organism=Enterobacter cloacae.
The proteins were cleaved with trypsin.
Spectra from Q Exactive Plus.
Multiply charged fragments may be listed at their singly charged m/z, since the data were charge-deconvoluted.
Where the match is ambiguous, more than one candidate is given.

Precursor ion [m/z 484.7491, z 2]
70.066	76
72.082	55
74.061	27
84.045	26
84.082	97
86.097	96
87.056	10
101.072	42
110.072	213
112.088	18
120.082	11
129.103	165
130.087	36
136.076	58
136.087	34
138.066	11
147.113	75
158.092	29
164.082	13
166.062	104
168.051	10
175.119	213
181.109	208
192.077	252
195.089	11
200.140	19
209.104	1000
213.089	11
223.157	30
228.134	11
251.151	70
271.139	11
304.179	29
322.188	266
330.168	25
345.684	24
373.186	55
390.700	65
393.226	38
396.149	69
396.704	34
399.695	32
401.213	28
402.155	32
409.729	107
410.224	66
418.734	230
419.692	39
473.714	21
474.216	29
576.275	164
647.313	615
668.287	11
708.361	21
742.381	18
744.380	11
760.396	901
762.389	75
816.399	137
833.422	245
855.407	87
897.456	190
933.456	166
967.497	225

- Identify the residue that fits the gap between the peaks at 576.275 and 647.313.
  Difference 71.038, in line with alanine (A) (residue mass 71.037).

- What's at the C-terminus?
  Arginine, written R.

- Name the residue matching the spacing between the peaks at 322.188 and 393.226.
  The two peaks differ by 71.038; this matches alanine (A), residue mass 71.037.

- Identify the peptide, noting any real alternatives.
  #1 AHLAAQSDR, 0.99

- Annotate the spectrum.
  [(175.119, "y1"), (576.275, "y5"), (647.313, "y6"), (760.396, "y7"), (897.456, "y8"), (209.104, "b2"), (322.188, "b3"), (393.226, "b4"), (158.092, "y1-17"), (742.381, "y7-18"), (304.179, "b3-18"), (181.109, "a2"), (223.157, "internal-HL-28"), (251.151, "internal-HL"), (271.139, "internal-AAQ"), (84.045, "immonium Q-17"), (86.097, "immonium L/I"), (101.072, "immonium Q"), (110.072, "immonium H"), (112.088, "immonium R-17")]

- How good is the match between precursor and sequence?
  A theoretical m/z of 484.7490 puts the error at +0.1 ppm.

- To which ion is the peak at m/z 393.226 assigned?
  m/z 393.226 is b4: the first 4 residues (AHLA), charge 1+.